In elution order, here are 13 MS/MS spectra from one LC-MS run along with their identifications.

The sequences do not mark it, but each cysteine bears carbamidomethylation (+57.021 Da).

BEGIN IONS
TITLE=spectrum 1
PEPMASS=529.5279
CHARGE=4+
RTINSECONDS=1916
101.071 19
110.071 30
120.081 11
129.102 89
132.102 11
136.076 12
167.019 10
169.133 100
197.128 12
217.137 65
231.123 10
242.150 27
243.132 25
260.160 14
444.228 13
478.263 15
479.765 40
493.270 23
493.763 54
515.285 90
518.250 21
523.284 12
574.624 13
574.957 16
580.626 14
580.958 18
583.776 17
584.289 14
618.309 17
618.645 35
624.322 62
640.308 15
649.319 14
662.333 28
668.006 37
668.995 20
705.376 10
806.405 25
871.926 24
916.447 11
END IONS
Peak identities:
| m/z | ion |
|---|---|
| 101.071 | imm(Q) |
| 110.071 | imm(H) |
| 132.102 | y_1 |
| 217.137 | a_2 |
| 242.150 | y_2-H2O |
| 243.132 | y_2-NH3 |
| 260.160 | y_2 |
| 478.263 | y_8 2+ |
| 624.322 | y_16 3+ |
| 640.308 | b_11-H2O 2+ |
| 649.319 | b_11 2+ |
| 668.006 | y_17 3+ |
| 705.376 | y_6 |
Assignment: LMSRNEEATKHLETSKQL
Assignment confidence: 0.90

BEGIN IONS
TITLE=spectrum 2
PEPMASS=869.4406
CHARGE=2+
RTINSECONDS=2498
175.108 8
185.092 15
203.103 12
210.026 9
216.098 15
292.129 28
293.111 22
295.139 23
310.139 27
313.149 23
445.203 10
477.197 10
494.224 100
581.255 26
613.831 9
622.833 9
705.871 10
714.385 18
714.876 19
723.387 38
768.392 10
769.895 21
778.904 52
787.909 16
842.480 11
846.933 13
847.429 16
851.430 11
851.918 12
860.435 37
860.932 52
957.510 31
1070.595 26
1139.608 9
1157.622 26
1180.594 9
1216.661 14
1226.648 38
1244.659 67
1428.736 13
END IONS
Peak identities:
| m/z | ion |
|---|---|
| 175.108 | a_2 |
| 185.092 | b_2-H2O |
| 203.103 | b_2 |
| 216.098 | int(TN) |
| 292.129 | y_2-H2O |
| 293.111 | y_2-NH3 |
| 295.139 | int(PSQ-H2O) |
| 310.139 | y_2 |
| 313.149 | int(PSQ) |
| 445.203 | b_4 |
| 477.197 | y_4-NH3 |
| 494.224 | y_4 |
| 581.255 | y_5 |
| 613.831 | b_11-H2O 2+ |
| 622.833 | b_11 2+ |
| 705.871 | b_13-H2O 2+ |
| 714.385 | b_6 |
| 714.876 | b_13 2+ |
| 768.392 | y_13 2+ |
| 769.895 | b_14-H2O 2+ |
| 778.904 | b_14 2+ |
| 842.480 | b_7 |
| 860.435 | p-H2O 2+ |
| 860.932 | p-NH3 2+ |
| 957.510 | b_8 |
| 1070.595 | b_9 |
| 1139.608 | b_10-H2O |
| 1157.622 | b_10 |
| 1180.594 | y_10 |
| 1216.661 | a_11 |
| 1226.648 | b_11-H2O |
| 1244.659 | b_11 |
| 1428.736 | b_13 |
Assignment: TTNQIRKDLSSPSQY
Assignment confidence: 0.99

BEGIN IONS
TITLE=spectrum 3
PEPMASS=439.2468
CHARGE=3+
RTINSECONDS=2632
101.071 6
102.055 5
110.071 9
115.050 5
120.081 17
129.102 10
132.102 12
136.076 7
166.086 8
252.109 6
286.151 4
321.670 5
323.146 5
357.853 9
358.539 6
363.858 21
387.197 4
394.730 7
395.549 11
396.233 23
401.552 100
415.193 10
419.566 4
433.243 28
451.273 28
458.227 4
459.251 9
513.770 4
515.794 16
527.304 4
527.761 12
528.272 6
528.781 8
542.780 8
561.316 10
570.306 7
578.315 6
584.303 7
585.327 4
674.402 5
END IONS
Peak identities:
| m/z | ion |
|---|---|
| 102.055 | a_1 |
| 132.102 | y_1 |
| 286.151 | b_2 |
| 321.670 | b_5 2+ |
| 387.197 | a_3 |
| 396.233 | y_9 3+ |
| 415.193 | b_3 |
| 433.243 | p-H2O 3+ |
| 451.273 | y_7 2+ |
| 458.227 | b_7 2+ |
| 515.794 | y_8 2+ |
| 527.761 | b_8-NH3 2+ |
| 561.316 | y_4 |
| 584.303 | b_9-NH3 2+ |
| 585.327 | y_9-NH3 2+ |
| 674.402 | y_5 |
Assignment: EREARICRLL
Assignment confidence: 0.99

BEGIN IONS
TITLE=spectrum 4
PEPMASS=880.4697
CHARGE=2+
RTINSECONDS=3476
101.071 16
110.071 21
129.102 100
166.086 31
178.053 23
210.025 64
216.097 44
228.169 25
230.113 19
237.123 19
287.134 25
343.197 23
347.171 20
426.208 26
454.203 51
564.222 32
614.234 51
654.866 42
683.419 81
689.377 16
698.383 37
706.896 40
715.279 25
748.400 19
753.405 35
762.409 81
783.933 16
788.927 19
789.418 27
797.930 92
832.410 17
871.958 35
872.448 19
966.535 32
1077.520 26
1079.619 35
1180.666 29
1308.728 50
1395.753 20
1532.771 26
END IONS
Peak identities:
| m/z | ion |
|---|---|
| 101.071 | imm(Q) |
| 166.086 | y_1 |
| 216.097 | int(QS) |
| 228.169 | b_2 |
| 230.113 | int(TQ) |
| 237.123 | y_2 |
| 287.134 | int(SQA) |
| 343.197 | b_3 |
| 347.171 | y_3-H2O |
| 654.866 | b_12 2+ |
| 683.419 | b_6 |
| 689.377 | b_13-H2O 2+ |
| 698.383 | b_13 2+ |
| 753.405 | b_14-H2O 2+ |
| 762.409 | b_14 2+ |
| 788.927 | b_15-H2O 2+ |
| 789.418 | b_15-NH3 2+ |
| 797.930 | b_15 2+ |
| 871.958 | p-NH3 2+ |
| 966.535 | b_9 |
| 1077.520 | y_10 |
| 1079.619 | b_10 |
| 1180.666 | b_11 |
| 1308.728 | b_12 |
| 1395.753 | b_13 |
| 1532.771 | y_14 |
Assignment: VKDLARPGEITQSQAF
Assignment confidence: 0.99

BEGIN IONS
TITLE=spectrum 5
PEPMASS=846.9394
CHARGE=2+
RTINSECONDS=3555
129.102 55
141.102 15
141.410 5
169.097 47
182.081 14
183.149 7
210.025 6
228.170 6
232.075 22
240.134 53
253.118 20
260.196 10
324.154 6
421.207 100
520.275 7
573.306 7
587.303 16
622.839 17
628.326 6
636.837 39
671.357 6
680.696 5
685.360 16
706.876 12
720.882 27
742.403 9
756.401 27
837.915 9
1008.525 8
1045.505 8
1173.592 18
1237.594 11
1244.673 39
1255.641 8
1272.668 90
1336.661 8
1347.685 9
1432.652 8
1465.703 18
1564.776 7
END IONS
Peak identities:
| m/z | ion |
|---|---|
| 141.102 | int(PA-CO) |
| 169.097 | int(PA) |
| 182.081 | y_1 |
| 228.170 | b_2 |
| 240.134 | int(PAA) |
| 253.118 | y_2 |
| 324.154 | y_3 |
| 421.207 | y_4 |
| 520.275 | y_5 |
| 587.303 | b_10 2+ |
| 628.326 | b_11-NH3 2+ |
| 636.837 | b_11 2+ |
| 720.882 | b_13 2+ |
| 756.401 | b_14 2+ |
| 1008.525 | y_9 |
| 1173.592 | b_10 |
| 1237.594 | y_11 |
| 1244.673 | a_11 |
| 1255.641 | b_11-NH3 |
| 1272.668 | b_11 |
| 1336.661 | y_12 |
| 1465.703 | y_13 |
| 1564.776 | y_14 |
Assignment: KVEVNDRQGFVPAAY
Assignment confidence: 0.99

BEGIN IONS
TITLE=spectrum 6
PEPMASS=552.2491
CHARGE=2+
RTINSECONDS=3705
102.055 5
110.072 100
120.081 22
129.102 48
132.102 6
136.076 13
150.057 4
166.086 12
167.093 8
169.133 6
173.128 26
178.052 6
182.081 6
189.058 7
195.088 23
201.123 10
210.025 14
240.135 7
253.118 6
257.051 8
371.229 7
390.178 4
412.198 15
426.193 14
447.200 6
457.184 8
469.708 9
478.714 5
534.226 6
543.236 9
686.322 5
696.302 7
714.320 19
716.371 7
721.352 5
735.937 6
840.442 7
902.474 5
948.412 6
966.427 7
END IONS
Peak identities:
| m/z | ion |
|---|---|
| 110.072 | imm(H) |
| 120.081 | imm(F) |
| 166.086 | y_1 |
| 167.093 | a_2 |
| 173.128 | int(IS-CO) |
| 195.088 | b_2 |
| 201.123 | int(IS) |
| 253.118 | y_2 |
| 390.178 | y_3 |
| 426.193 | b_8 2+ |
| 447.200 | y_4 |
| 457.184 | b_4 |
| 469.708 | b_9 2+ |
| 534.226 | y_5 |
| 686.322 | a_7 |
| 696.302 | b_7-H2O |
| 714.320 | b_7 |
| 948.412 | y_9-H2O |
| 966.427 | y_9 |
Assignment: HGFDISGHSF
Assignment confidence: 0.99

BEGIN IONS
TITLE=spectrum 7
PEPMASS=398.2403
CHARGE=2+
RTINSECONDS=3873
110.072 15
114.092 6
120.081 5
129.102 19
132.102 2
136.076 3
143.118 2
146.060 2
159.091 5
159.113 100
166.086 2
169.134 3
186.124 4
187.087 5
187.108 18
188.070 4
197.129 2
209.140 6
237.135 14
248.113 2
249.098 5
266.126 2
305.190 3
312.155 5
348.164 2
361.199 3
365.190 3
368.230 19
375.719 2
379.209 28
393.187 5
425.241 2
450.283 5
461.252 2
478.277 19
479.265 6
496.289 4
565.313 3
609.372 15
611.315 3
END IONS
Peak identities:
| m/z | ion |
|---|---|
| 110.072 | imm(H) |
| 114.092 | y_1-H2O |
| 132.102 | y_1 |
| 159.113 | a_2 |
| 187.108 | b_2 |
| 209.140 | int(HV-CO) |
| 237.135 | int(HV) |
| 266.126 | int(QH) |
| 305.190 | y_5 2+ |
| 365.190 | int(QHV) |
| 368.230 | y_3 |
| 379.209 | int(LQH) |
| 478.277 | y_4-H2O |
| 479.265 | y_4-NH3 |
| 496.289 | y_4 |
| 565.313 | b_5 |
| 609.372 | y_5 |
Assignment: SVLQHVL
Assignment confidence: 0.99

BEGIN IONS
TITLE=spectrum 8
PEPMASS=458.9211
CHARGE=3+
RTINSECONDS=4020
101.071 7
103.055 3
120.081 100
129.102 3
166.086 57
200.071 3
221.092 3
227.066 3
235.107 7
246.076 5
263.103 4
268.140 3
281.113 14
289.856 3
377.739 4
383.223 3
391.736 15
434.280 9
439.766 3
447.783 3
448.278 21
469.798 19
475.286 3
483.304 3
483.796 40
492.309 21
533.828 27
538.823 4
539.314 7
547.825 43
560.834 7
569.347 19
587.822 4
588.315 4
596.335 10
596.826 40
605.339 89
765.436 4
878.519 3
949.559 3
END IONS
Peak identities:
| m/z | ion |
|---|---|
| 101.071 | a_1 |
| 120.081 | imm(F) |
| 166.086 | y_1 |
| 263.103 | y_2-H2O |
| 268.140 | b_2-NH3 |
| 281.113 | y_2 |
| 383.223 | b_6-NH3 2+ |
| 391.736 | b_6 2+ |
| 439.766 | b_7-NH3 2+ |
| 448.278 | b_7 2+ |
| 475.286 | b_8-NH3 2+ |
| 483.796 | b_8 2+ |
| 538.823 | b_9-H2O 2+ |
| 539.314 | b_9-NH3 2+ |
| 547.825 | b_9 2+ |
| 596.335 | b_10-H2O 2+ |
| 596.826 | b_10-NH3 2+ |
| 605.339 | b_10 2+ |
| 765.436 | b_6-NH3 |
| 878.519 | b_7-NH3 |
| 949.559 | b_8-NH3 |
Assignment: QRLVREIAQDF
Assignment confidence: 0.99

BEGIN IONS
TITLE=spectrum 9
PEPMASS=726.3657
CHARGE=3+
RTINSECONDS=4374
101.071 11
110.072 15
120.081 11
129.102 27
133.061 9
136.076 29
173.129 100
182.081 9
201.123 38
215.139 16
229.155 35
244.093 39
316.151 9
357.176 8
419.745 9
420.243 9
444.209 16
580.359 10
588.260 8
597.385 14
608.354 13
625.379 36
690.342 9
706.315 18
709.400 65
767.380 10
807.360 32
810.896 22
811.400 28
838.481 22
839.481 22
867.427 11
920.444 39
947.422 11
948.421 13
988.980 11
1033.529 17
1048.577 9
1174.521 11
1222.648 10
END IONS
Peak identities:
| m/z | ion |
|---|---|
| 101.071 | imm(Q) |
| 110.072 | imm(H) |
| 136.076 | imm(Y) |
| 173.129 | a_2 |
| 182.081 | y_1 |
| 201.123 | b_2 |
| 215.139 | int(IT) |
| 244.093 | int(DQ) |
| 316.151 | b_3 |
| 357.176 | int(DQI) |
| 444.209 | b_4 |
| 706.315 | y_6 |
| 767.380 | y_14 2+ |
| 807.360 | y_7 |
| 810.896 | y_15 2+ |
| 811.400 | y_15 2+ isotope |
| 920.444 | y_8 |
| 988.980 | y_18 2+ |
| 1033.529 | y_9 |
Assignment: TVDQISSGQDLIITGSKDHY
Assignment confidence: 0.99

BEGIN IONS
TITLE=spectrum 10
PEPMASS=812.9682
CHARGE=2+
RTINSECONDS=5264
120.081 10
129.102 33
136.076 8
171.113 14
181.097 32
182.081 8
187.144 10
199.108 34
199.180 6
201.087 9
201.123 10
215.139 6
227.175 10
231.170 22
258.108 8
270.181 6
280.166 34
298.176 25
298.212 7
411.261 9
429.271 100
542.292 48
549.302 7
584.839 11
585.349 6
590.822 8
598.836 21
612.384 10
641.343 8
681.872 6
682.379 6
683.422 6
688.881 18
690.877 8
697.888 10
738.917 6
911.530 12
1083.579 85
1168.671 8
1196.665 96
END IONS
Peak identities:
| m/z | ion |
|---|---|
| 171.113 | int(VA) |
| 181.097 | int(PT-H2O) |
| 199.108 | int(PT) |
| 201.087 | int(AE) |
| 201.123 | int(TV) |
| 231.170 | y_2 |
| 270.181 | int(VVA) |
| 280.166 | int(PTV-H2O) |
| 298.176 | int(PTV) |
| 411.261 | y_4-H2O |
| 429.271 | y_4 |
| 542.292 | b_10 2+ |
| 598.836 | b_11 2+ |
| 612.384 | b_5 |
| 683.422 | b_6 |
| 688.881 | b_13-H2O 2+ |
| 697.888 | b_13 2+ |
| 911.530 | b_8 |
| 1083.579 | b_10 |
| 1168.671 | a_11 |
| 1196.665 | b_11 |
Assignment: REKVVAEVGDIPTVL
Assignment confidence: 0.90

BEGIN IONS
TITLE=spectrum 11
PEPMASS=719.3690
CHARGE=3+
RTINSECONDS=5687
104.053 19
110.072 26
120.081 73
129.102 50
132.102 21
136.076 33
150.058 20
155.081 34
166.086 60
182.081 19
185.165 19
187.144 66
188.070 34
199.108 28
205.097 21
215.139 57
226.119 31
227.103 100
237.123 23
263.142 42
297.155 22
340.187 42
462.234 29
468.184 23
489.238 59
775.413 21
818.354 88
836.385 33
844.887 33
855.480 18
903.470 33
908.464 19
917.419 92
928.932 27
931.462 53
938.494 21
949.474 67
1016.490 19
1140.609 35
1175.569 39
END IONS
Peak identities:
| m/z | ion |
|---|---|
| 104.053 | imm(M) |
| 110.072 | imm(H) |
| 132.102 | y_1 |
| 215.139 | y_2-H2O |
| 818.354 | b_8 |
| 855.480 | y_7 |
| 917.419 | b_9 |
| 1016.490 | b_10 |
| 1140.609 | y_10 |
Assignment: KVDSGDSEVVDGLMLQHITL
Assignment confidence: 0.90

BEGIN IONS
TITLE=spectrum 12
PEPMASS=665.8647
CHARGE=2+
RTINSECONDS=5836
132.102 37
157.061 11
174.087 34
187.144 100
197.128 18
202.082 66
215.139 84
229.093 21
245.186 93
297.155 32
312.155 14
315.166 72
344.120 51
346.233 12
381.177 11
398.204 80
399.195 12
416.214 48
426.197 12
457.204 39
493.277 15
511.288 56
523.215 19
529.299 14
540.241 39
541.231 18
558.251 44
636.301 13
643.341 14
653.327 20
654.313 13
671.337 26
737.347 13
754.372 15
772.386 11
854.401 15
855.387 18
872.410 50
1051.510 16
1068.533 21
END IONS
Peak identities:
| m/z | ion |
|---|---|
| 132.102 | y_1 |
| 174.087 | a_2 |
| 187.144 | int(LT-CO) |
| 197.128 | int(LT-H2O) |
| 202.082 | b_2 |
| 215.139 | int(LT) |
| 229.093 | int(NN) |
| 245.186 | y_2 |
| 297.155 | b_3-H2O |
| 315.166 | b_3 |
| 344.120 | int(NND) |
| 346.233 | y_3 |
| 398.204 | b_4-H2O |
| 416.214 | b_4 |
| 457.204 | int(INND) |
| 511.288 | b_5-H2O |
| 529.299 | b_5 |
| 643.341 | b_6 |
| 854.401 | b_8-H2O |
| 855.387 | b_8-NH3 |
| 872.410 | b_8 |
| 1068.533 | b_10-H2O |
Assignment: NSLTINNDITLL
Assignment confidence: 0.99

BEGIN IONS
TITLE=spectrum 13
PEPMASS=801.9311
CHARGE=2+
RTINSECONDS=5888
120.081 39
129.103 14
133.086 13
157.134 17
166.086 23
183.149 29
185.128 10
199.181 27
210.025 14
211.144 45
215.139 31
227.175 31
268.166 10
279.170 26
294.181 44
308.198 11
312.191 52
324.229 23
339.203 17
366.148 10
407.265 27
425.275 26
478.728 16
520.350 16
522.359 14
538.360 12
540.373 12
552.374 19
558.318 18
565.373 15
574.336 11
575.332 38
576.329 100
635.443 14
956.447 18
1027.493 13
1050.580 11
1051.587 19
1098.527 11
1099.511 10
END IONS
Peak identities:
| m/z | ion |
|---|---|
| 120.081 | imm(F) |
| 166.086 | y_1 |
| 199.181 | a_2 |
| 227.175 | b_2 |
| 268.166 | int(PIG) |
| 279.170 | y_2 |
| 324.229 | b_3 |
| 339.203 | int(PIGA) |
| 565.373 | b_6 |
Assignment: ILPIGATVNMDGAAIF
Assignment confidence: 0.90

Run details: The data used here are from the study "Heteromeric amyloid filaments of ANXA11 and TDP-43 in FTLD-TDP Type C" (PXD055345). The sample was sourced from Homo sapiens. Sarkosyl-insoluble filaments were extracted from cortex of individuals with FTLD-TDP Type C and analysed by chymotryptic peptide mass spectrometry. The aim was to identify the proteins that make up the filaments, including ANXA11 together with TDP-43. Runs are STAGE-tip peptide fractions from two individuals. Sample conditions: material: prefrontal cortex, sarkosyl-insoluble filament extract; clinical group: FTLD-TDP type C; extract: sarkosyl-insoluble, chymotrypsin digest; fraction: 3. The protein sample was treated with chymotrypsin for digestion. Instrument = Q Exactive Plus; fragmentation = HCD.